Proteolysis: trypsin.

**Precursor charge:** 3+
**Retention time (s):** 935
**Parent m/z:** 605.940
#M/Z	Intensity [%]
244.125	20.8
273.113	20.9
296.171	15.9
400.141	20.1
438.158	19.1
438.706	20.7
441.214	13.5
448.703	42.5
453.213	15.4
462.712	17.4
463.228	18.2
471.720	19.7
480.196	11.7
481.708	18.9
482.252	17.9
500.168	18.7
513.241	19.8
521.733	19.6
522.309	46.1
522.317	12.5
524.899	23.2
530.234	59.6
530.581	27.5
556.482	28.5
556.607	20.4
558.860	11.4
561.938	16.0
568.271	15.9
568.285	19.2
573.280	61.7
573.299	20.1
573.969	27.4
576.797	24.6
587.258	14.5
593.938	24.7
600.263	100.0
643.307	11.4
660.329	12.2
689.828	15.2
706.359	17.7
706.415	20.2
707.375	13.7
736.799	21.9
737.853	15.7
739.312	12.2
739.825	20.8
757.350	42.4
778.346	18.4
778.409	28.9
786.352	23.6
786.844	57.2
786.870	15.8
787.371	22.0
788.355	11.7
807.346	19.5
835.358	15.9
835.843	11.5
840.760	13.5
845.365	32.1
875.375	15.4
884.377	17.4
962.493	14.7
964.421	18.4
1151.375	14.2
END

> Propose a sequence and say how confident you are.
1. KDPSGASNPSADS[Phospho]PLHR: 0.98

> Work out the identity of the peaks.
b2 244.125, y5-H3PO4^2 296.171, b10-NH3^2 462.712, y8^2 481.708, y4 522.317, y15^3 524.899, y9^2 530.234, parent-H3PO4^3 573.280, y10^2 587.258, parent-NH3^3 600.263, b7 643.307, y6-H3PO4 706.359, y15-H3PO4^2 737.853, b8 757.350, y15^2 786.844, y16-H2O^2 835.358, y16-NH3^2 835.843, y7 875.375